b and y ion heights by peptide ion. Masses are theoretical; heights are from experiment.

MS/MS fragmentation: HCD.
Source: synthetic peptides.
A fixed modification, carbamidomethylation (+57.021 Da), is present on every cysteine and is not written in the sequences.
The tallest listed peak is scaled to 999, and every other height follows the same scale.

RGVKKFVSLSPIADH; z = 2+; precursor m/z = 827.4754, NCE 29
156.08 ... 999 = y(1)
271.10 ... 500 = y(2)
342.14 ... 464 = y(3)
441.29 ... 36 = b(4)
551.84 ... 107 = b(10)(2+)
552.28 ... 357 = y(5)
569.39 ... 71 = b(5)
600.37 ... 107 = b(11)(2+)
639.31 ... 107 = y(6)
656.91 ... 107 = b(12)(2+)
692.43 ... 143 = b(13)(2+)
749.94 ... 606 = b(14)(2+)
815.53 ... 107 = b(7)
839.43 ... 107 = y(8)
1015.64 ... 143 = b(9)
1102.67 ... 214 = b(10)
1312.81 ... 143 = b(12)
1383.85 ... 178 = b(13)
1498.87 ... 428 = b(14)

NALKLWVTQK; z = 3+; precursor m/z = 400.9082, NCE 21
147.11 ... 50 = y(1)
186.09 ... 150 = b(2)
188.61 ... 50 = y(3)(2+)
238.15 ... 110 = y(4)(2+)
275.17 ... 40 = y(2)
299.17 ... 30 = b(3)
331.19 ... 50 = y(5)(2+)
363.72 ... 20 = b(6)(2+)
376.22 ... 779 = y(3)
387.73 ... 30 = y(6)(2+)
451.78 ... 380 = y(7)(2+)
475.29 ... 420 = y(4)
508.32 ... 999 = y(8)(2+)
540.35 ... 30 = b(5)
543.84 ... 569 = y(9)(2+)
661.37 ... 160 = y(5)
726.43 ... 40 = b(6)
774.45 ... 260 = y(6)
902.55 ... 20 = y(7)

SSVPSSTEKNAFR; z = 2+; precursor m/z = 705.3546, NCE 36
175.07 ... 160 = b(2)
175.12 ... 80 = y(1)
322.19 ... 30 = y(2)
393.22 ... 50 = y(3)
433.23 ... 30 = y(7)(2+)
476.75 ... 110 = y(8)(2+)
507.27 ... 120 = y(4)
520.26 ... 190 = y(9)(2+)
568.79 ... 829 = y(10)(2+)
618.32 ... 60 = y(11)(2+)
635.36 ... 220 = y(5)
764.40 ... 140 = y(6)
865.45 ... 160 = y(7)
952.48 ... 230 = y(8)
1039.52 ... 400 = y(9)
1136.57 ... 999 = y(10)

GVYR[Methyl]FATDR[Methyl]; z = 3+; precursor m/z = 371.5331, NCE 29
157.10 ... 50 = b(2)
189.13 ... 190 = y(1)
304.16 ... 20 = y(2)
397.22 ... 50 = y(6)(2+)
405.21 ... 80 = y(3)
476.25 ... 50 = y(4)
478.75 ... 999 = y(7)(2+)
490.28 ... 10 = b(4)
528.29 ... 10 = y(8)(2+)
623.31 ... 120 = y(5)